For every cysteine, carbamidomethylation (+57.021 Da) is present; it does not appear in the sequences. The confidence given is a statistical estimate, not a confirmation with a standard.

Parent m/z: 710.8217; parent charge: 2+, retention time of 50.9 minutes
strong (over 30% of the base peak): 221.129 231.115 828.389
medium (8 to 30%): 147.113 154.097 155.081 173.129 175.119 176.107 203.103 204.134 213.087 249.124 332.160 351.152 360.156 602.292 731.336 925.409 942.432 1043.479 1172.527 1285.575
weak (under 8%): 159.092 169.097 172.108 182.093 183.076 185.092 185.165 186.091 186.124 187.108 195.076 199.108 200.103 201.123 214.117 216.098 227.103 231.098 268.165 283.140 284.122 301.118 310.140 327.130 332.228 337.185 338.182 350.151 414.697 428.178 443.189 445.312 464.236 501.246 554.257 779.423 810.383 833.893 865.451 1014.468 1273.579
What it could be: {"FTETNPETYYR": "very strong"}
Modified residues: none
Monoisotopic mass: 1419.6307 Da
Bonds covered: 10 of 10
Protein: Low-density lipoprotein receptor-related protein 2 (LRP2, F6ZGI6)
Species: Equus caballus
Residues whose order the peaks leave open: none
Marked peaks: 175.119 (y1), 199.108 (internal-PE-CO), 203.103 (internal-TE-CO), 213.087 (internal-TE-H2O), 216.098 (internal-TN), 221.129 (a2), 227.103 (internal-PE), 231.098 (internal-TE), 231.115 (b2-H2O), 249.124 (b2), 338.182 (y2), 360.156 (b3-H2O), 414.697 (y6²⁺), 501.246 (y3), 602.292 (y4), 731.336 (y5), 810.383 (y6-H2O), 828.389 (y6), 925.409 (y7-NH3), 942.432 (y7), 1043.479 (y8), 1172.527 (y9), 1273.579 (y10)

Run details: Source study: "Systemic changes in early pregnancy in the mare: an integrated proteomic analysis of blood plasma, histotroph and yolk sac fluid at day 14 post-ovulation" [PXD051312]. The sample is from Equus caballus. The proteins had been digested by trypsin. Fragmentation used: HCD.